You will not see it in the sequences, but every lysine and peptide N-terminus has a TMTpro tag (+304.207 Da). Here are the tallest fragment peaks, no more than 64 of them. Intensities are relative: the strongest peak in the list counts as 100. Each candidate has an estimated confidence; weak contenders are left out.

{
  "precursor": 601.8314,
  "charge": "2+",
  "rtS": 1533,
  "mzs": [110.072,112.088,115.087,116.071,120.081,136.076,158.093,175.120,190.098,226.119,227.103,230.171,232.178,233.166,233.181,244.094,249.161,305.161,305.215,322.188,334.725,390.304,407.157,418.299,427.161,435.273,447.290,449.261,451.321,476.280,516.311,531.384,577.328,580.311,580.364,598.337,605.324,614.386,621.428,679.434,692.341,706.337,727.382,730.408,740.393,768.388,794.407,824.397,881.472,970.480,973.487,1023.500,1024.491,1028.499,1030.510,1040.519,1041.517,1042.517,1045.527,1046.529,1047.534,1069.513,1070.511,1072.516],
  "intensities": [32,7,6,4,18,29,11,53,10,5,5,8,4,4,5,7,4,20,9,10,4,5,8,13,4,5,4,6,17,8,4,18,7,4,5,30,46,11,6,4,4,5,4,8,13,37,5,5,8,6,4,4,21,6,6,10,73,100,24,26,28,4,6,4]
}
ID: GNEYIFR [0.50] / GNEYLFR [0.50]
The I/L forms fit the peaks equally well.
Observed mass: 1201.648 Da
Fragment matches under the best match: {"imm(R-NH3)": 112.088, "imm(F)": 120.081, "imm(Y)": 136.076, "y1-NH3": 158.093, "y1": 175.120, "y2-NH3": 305.161, "intact tag": 305.215, "y2": 322.188, "internal NEY": 407.157, "y3": 435.273, "b2": 476.280, "a3": 577.328, "y4": 598.337, "b3": 605.324, "y5": 727.382, "a4": 740.393, "b4": 768.388, "y6-NH3": 824.397, "b5": 881.472}

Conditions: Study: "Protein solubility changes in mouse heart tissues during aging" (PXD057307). Source species: Mus musculus. Conditions of this sample: material: heart tissue; fraction: 31. Digestion protease: trypsin. Which instrument and fragmentation? Q Exactive HF and HCD.